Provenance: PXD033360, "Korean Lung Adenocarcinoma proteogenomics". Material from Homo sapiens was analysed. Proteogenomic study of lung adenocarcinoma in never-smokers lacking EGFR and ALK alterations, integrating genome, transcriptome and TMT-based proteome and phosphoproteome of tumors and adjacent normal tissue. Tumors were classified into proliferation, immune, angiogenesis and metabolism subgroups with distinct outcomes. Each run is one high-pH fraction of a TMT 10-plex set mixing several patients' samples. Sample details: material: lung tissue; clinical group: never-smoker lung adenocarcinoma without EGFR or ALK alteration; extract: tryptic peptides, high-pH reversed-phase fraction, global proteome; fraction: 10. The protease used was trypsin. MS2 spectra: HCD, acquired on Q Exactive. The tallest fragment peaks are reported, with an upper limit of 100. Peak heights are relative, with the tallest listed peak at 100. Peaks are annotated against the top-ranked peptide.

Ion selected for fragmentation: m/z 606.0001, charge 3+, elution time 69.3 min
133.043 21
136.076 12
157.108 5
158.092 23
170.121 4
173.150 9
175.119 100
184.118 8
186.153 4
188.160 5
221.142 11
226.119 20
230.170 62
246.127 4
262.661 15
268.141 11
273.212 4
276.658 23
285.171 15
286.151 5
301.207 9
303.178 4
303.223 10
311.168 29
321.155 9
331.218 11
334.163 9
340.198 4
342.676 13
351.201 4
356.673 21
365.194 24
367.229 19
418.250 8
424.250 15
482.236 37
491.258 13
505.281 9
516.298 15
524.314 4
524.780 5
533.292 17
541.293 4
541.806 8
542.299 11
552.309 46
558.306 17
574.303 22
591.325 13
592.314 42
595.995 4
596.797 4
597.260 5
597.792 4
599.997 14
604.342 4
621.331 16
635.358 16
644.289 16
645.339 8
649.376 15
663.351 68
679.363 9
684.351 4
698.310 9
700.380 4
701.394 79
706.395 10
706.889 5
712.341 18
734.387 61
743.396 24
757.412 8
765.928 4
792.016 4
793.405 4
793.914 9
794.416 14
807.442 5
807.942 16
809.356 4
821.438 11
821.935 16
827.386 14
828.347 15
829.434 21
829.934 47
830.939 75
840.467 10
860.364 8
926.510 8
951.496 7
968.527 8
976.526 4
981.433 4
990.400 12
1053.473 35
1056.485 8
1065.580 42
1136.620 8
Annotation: 175.119 [y1+] | 303.178 [y2+] | 491.258 [y4+] | 604.342 [y5+] | 701.394 [y6+] | 351.201 [y6++] | 541.806 [y9++] | 743.396 [y14++] | 331.218 [b1+] | 418.250 [b2+] | 505.281 [b3+] | 592.314 [b4+] | 663.351 [b5+] | 734.387 [b6+] | 558.306 [b9++] | 706.889 [b12++] | 757.412 [b13++] | 821.438 [b14++] | 157.108 [y1-H2O+] | 158.092 [y1-NH3+] | 286.151 [y2-NH3+] | 840.467 [y7-NH3+] | 968.527 [y8-NH3+] | 1065.580 [y9-NH3+] | 533.292 [y9-NH3++] | 1136.620 [y10-NH3+] | 574.303 [b4-H2O+] | 645.339 [b5-H2O+] | 303.223 [a1+] | 635.358 [a5+] | 706.395 [a6+] | 599.997 [precursor-H2O+++] | 230.170 [intact tag] | 821.935 [b14++ isotope]
Putative peptide: (+229.16)-TSSSAAPQRPISTQR
How sure: 99%
Elemental formula: C72[13C]4H131N24[15N]O26
Calculated monoisotopic mass: 1814.9802 Da
Bonds covered: 12 of 14
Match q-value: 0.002
Species: Homo sapiens
Residues whose order the peaks leave open: P7-R9